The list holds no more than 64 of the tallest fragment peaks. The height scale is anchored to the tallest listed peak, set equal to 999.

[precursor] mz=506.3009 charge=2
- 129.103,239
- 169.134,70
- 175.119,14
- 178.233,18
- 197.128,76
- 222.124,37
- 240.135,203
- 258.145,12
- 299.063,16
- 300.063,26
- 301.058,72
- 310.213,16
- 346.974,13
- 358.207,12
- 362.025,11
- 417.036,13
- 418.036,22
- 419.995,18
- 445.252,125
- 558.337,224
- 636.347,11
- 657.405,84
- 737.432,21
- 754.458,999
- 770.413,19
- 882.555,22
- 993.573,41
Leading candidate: EKPVLGVNR (0.99)
Modifications: none | Molecular formula: C44H78N14O13 | Monoisotopic mass: 1010.5873 Da | Matched intensity: 77% | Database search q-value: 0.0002 | Order taken from the database: G6-N8
Fragment ions: 175.12 is y1, 445.25 is y4, 558.34 is y5, 657.41 is y6, 754.46 is y7, 882.56 is y8, 258.15 is b2, 737.43 is y7-NH3, 240.14 is b2-H2O, 169.13 is internal PV-CO, 197.13 is internal PV, 310.21 is internal PVL

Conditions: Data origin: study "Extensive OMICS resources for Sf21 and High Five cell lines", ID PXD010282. The study covers Spodoptera frugiperda and Trichoplusia ni. Conditions of this sample: strain: High Five; material: cells; extract: tryptic peptides, high pH reversed-phase prefractionated; method: MaxQuant Andromeda peak list, HCD FTMS. The digest was prepared with trypsin. Fragment m/z values are singly charged equivalents where a charge could be assigned, and as recorded otherwise.